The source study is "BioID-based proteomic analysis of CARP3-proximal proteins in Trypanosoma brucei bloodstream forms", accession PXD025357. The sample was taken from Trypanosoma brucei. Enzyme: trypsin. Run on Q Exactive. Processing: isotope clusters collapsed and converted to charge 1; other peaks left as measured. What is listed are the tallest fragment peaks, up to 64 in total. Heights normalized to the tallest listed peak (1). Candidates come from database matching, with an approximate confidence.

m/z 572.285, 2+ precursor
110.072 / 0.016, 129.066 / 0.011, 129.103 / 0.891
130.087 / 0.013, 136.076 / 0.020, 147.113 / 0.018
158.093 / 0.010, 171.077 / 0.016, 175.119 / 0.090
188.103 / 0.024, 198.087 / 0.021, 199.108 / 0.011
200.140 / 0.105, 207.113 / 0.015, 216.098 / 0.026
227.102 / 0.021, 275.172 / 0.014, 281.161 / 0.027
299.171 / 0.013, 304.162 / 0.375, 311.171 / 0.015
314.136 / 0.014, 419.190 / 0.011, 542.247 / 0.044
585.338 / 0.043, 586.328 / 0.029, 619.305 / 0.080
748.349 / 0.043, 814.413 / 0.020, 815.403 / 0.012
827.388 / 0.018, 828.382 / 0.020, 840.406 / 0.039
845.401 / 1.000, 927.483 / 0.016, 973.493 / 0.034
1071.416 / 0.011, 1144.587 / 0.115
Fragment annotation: 158.093 = y1-NH3+ | 171.077 = b2+ | 175.119 = y1+ | 199.108 = internal-PE-CO | 200.140 = internal-AK | 227.102 = internal-PE | 281.161 = b3-H2O+ | 299.171 = b3+ | 304.162 = y2+ | 314.136 = internal-PES | 419.190 = y3+ | 542.247 = internal-PESLD | 619.305 = y5+ | 748.349 = y6+ | 827.388 = y7-H2O+ | 828.382 = y7-NH3+ | 840.406 = b8+ | 845.401 = y7+ | 973.493 = y8+
Possible identities:
1. [+42.0106]-GAKPESLDER 99%
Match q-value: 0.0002
From protein: Uncharacterized protein (Tb10.389.0720, Q388W4)
Position in protein: 2-11
Protein's organism: Trypanosoma brucei
Neutral mass: 1142.555 Da